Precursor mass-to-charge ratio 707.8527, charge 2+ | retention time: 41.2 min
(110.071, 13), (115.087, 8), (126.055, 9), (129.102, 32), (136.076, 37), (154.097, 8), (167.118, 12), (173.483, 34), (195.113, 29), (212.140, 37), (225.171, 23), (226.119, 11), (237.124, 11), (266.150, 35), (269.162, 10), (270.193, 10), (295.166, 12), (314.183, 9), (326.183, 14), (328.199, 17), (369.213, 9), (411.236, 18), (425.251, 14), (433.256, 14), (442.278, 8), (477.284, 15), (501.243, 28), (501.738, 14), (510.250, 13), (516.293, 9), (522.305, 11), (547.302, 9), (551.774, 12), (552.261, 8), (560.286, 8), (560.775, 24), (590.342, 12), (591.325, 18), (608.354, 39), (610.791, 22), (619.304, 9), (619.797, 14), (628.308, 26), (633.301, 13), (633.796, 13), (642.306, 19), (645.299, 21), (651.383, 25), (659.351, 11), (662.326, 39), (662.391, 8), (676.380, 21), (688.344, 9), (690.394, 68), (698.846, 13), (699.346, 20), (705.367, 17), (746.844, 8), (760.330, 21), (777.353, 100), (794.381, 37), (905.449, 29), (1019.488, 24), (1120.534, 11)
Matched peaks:
  295.17 y_2
  510.25 y_4
  270.19 b_2
  433.26 b_3
  547.30 b_4
  662.33 b_5
  777.35 b_6
  905.45 b_7
  1019.49 b_8
  1120.53 b_9
  560.78 b_9++
  642.31 b_10++
  645.30 b_5-NH3
  760.33 b_6-NH3
  501.24 b_8-H2O++
  501.74 b_8-NH3++
  551.77 b_9-H2O++
  552.26 b_9-NH3++
  633.30 b_10-H2O++
  633.80 b_10-NH3++
  698.85 precursor-H2O++
  699.35 precursor-NH3++
  136.08 immonium Y
Match: RIYNDDKNTYI (0.99)
Formula: C62H95N17O21 | Theoretical neutral mass: 1413.6888 Da | Precursor error: +1.4 ppm | Protein match: Splicing factor 3B subunit 1 (SF3B1, O75533) | Protein positions: 1286-1296 | Organism: Homo sapiens | Neutral mass: 1413.691 Da | Residues the ladder does not order: R1-I2

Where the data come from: The sample was obtained from Homo sapiens. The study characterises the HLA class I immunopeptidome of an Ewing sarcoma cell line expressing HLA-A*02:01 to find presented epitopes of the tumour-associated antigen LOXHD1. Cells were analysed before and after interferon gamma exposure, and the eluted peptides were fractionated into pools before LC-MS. Recorded for this sample: run type: fraction series; strain: SK-N-MC expressing HLA-A*02:01; material: cells; health: Ewing sarcoma; treatment: interferon gamma; dose: 100 IU/mL; time: 24 h; extract: HLA class I peptides (bb7.2 immunoprecipitation); fraction: 5. There was no protease digestion in this experiment. The mass spectrometer used was Orbitrap Fusion, with HCD as the fragmentation method.